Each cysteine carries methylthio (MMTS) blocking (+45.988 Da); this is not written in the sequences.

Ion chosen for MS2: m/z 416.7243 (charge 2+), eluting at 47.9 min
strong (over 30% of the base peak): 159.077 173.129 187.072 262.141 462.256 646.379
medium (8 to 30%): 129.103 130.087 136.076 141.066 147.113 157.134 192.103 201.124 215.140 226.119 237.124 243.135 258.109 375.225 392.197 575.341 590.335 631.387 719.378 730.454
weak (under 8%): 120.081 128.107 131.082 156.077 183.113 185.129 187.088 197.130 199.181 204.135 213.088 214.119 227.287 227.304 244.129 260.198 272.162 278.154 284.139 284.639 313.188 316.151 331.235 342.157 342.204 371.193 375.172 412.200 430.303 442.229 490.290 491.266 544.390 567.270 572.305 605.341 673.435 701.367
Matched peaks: 147.113: y1, 262.141: y2, 375.225: y3, 462.256: y4, 575.341: y5, 646.379: y6, 187.072: b2, 258.109: b3, 371.193: b4, 129.103: y1-18, 130.087: y1-17, 244.129: y2-18, 159.077: a2, 157.134: AL-28 internal, 173.129: LS-28 internal, 183.113: LS-18 internal, 185.129: AL internal, 201.124: LS internal, 272.162: ALS internal, 316.151: SLD internal
Possible peptides:
  DAALSLDK: 99%
Modified residues: none; Chemical formula: C35H61N9O14; Monoisotopic mass: 831.4338 Da; Matched intensity: 60%; Bonds covered: 6 of 7; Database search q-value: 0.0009; Observed mass: 831.434 Da; Stretches of unproven order: D1-A2

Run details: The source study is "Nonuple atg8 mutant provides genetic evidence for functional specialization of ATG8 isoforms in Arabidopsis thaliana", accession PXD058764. Sample from Arabidopsis thaliana. Seedlings in ½ MS or nitrogen-free ½ MS overnight, 50 µM biotin 1 h; streptavidin pull-down, on-bead trypsin digestion; nanoLC C18 120 min gradient, Orbitrap Exploris 480 DDA with FAIMS (CV −45/−60/−75 V). Recorded for this sample: strain: Col-0; material: seedlings, 7-day-old; extract: streptavidin pull-down of biotinylated proteins, on-bead trypsin digest. The protease used was trypsin. Mass spectrometer Orbitrap Exploris 480, fragmentation HCD.